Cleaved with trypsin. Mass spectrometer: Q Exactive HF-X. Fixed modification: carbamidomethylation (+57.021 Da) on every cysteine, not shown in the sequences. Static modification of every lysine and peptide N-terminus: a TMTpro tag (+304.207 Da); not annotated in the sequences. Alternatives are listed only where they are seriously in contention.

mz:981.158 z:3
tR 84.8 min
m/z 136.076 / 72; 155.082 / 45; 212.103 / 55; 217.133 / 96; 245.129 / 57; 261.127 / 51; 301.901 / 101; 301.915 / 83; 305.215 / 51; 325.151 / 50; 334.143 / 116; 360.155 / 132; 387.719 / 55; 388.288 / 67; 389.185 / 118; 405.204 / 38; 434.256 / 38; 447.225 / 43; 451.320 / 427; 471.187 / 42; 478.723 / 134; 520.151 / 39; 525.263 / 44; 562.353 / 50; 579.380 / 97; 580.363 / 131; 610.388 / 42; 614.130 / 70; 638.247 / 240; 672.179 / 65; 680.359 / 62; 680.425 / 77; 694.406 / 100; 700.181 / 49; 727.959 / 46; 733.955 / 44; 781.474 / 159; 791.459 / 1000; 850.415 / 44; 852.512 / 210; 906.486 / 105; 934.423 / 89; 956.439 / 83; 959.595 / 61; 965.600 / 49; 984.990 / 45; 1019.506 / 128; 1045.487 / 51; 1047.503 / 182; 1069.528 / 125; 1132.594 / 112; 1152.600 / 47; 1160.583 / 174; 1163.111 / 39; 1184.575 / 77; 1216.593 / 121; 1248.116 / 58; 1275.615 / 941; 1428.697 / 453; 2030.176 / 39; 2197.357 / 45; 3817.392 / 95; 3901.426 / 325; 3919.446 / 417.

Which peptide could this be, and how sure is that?
1. EM(ox)VEM(ox)LFSDDSDLQLATTQK (firm, 99%)

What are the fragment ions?
ion	m/z
y1	451.320
y5	852.512
y4	781.474
b6	1069.528
b7	1216.593
y2	579.380
b5	956.439
y3	680.425
b3	680.359
cleaved tag	305.215
y2-NH3	562.353
y6	965.600
b7-CH4SO	1152.600
b1	434.256

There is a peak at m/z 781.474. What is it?
Ion: y4. m/z: 781.474. Corresponds to the last 4 residues (TTQK), charge 1+.

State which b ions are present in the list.
b1, b3, b5, b6 and b7.